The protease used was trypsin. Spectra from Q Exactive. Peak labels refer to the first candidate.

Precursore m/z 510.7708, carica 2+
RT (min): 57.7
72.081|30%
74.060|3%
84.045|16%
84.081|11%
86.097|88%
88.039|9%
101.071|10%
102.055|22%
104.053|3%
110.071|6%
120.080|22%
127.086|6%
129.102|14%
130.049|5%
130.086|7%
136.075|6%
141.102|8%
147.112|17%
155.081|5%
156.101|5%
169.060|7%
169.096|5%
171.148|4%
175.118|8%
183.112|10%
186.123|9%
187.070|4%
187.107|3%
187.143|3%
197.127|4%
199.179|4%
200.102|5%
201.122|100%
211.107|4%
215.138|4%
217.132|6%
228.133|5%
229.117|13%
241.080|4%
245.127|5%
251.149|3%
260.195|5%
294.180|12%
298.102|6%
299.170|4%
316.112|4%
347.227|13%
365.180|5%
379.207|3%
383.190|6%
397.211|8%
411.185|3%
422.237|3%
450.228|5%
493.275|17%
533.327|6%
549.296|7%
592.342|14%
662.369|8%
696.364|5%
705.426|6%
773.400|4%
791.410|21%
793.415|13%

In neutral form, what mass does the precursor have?
Using (m/z − 1.00728) × 2, the mass is 1019.527 Da.

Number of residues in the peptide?
Length: 9 residues.

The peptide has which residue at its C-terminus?
The residue is lysine (K).

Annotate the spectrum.
147.112 = y1; 294.180 = y2; 422.237 = y3; 493.275 = y4; 592.342 = y5; 705.426 = y6; 187.070 = b2; 316.112 = b3; 129.102 = y1-H2O; 130.086 = y1-NH3; 169.060 = b2-H2O; 298.102 = b3-H2O; 411.185 = b4-H2O; 102.055 = a1; 299.170 = internal VAQ; 72.081 = imm(V); 84.045 = imm(E-H2O); 84.081 = imm(K-NH3); 86.097 = imm(L/I); 101.071 = imm(Q); 120.080 = imm(F)

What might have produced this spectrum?
EGEIVAQFK
Posterior probability: 99%
Alternatives: none